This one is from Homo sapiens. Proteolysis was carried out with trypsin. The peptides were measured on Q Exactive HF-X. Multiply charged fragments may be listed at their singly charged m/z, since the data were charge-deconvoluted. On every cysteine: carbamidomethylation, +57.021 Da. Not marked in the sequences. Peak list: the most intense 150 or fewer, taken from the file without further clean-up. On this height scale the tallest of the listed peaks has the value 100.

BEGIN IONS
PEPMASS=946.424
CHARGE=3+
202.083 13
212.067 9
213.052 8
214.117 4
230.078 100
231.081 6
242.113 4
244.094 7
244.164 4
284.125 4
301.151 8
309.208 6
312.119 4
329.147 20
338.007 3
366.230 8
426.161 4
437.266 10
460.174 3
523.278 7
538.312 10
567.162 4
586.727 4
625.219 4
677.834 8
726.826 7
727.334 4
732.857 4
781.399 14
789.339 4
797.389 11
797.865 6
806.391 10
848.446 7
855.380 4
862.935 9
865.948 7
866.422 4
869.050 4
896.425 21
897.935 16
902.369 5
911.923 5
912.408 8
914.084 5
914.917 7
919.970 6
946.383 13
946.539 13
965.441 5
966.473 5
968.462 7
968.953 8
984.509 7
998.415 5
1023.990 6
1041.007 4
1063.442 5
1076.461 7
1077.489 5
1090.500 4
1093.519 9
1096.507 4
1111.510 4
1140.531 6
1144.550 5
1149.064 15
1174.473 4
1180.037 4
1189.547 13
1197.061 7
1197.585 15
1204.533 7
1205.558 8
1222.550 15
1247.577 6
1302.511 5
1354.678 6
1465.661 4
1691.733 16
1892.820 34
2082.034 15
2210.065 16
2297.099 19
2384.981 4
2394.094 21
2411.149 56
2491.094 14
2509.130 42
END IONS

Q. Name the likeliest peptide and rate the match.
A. {"DNVNSENELIEQK[Label:2H(4)]EQS[Phospho]DNETAGGTK[Label:2H(4)]": "99%"}

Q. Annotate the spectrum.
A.
202.08 a2+
212.07 b2-H2O+
213.05 b2-NH3+
214.12 NV internal
230.08 b2+
231.08 b2+ M+1
244.09 EN internal
301.15 a3+
309.21 y3+
312.12 b3-NH3+
329.15 b3+
366.23 y4+
426.16 b4-NH3+
437.27 y5+
538.31 y6+
677.83 y13-H3PO4++
726.83 y13++
727.33 y13++ M+1
781.40 y8+
806.39 y15-H3PO4++
855.38 y15++
862.94 y16-H3PO4++
896.43 y9+
911.92 y16++
965.44 y10-H3PO4+
968.46 y17++
998.42 b9-NH3+
1023.99 y18-H2O++
1041.01 y19-H3PO4++
1063.44 y10+
1093.52 y11-H3PO4+
1149.06 y21-H3PO4++
1174.47 y11-NH3+
1189.55 y21-NH3++
1222.55 y12-H3PO4+
1302.51 y12-H2O+
1354.68 y13-H3PO4+
1691.73 y15-H2O+
2210.07 y20-H3PO4+
2297.10 y21-H3PO4+
2411.15 y22-H3PO4+
2491.09 y22-H2O+
2509.13 y22+

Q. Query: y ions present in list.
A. y3, y4, y5, y6, y8, y9, y10, y13, y15, y16, y17 and y22.

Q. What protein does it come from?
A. Ubiquitin carboxyl-terminal hydrolase 9Y (USP9Y, O00507), residues 1840 to 1864.

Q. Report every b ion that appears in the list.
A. b2 and b3.

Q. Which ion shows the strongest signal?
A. Identity of m/z 230.078: b2+ - the first 2 residues (DN), charge 1+.